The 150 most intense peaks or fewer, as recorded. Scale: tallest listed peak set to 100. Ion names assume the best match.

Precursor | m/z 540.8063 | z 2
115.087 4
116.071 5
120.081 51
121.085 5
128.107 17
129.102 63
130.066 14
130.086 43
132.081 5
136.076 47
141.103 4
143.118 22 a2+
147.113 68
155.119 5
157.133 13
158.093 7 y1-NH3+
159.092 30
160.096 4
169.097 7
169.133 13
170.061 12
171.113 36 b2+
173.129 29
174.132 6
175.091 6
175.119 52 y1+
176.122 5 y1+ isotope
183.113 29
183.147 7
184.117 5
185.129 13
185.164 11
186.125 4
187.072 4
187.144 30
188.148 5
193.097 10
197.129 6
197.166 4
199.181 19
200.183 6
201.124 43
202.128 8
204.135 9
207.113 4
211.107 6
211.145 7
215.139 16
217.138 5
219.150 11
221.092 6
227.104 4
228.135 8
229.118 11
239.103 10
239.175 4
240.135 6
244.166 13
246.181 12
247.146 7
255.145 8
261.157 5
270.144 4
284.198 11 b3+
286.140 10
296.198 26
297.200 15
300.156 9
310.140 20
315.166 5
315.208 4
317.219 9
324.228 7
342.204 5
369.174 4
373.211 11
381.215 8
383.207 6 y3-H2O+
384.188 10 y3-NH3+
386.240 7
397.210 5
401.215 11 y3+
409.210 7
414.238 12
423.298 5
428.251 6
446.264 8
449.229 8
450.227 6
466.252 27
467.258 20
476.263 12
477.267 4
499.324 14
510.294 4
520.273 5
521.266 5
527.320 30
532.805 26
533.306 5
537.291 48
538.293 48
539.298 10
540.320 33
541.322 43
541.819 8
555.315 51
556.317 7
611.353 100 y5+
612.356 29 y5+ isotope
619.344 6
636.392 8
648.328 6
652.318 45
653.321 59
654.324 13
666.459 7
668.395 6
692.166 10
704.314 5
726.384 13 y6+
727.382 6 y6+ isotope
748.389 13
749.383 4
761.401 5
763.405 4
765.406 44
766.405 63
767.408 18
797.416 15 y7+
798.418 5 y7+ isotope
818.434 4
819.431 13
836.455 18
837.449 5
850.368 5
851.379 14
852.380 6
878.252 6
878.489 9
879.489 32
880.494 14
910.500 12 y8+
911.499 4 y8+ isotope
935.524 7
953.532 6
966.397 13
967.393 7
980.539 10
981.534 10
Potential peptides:
1. VALADPLPER | 99%
Molecular formula: C48H81N13O15; Mass error: +0.5 ppm; Bond coverage: 6 of 9; Precursor neutral mass: 1079.598 Da

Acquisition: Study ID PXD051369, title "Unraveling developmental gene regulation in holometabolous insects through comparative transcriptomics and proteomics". Sample origin: Bombyx mori. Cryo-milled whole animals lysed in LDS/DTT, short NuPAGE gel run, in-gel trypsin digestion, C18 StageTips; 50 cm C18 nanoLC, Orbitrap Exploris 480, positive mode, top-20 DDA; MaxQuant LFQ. Sample details: material: whole animal; time: egg, freshly laid (white); stage: egg. Peptides were generated by digestion with trypsin. Fragment spectra were generated by HCD and measured on Orbitrap Exploris 480.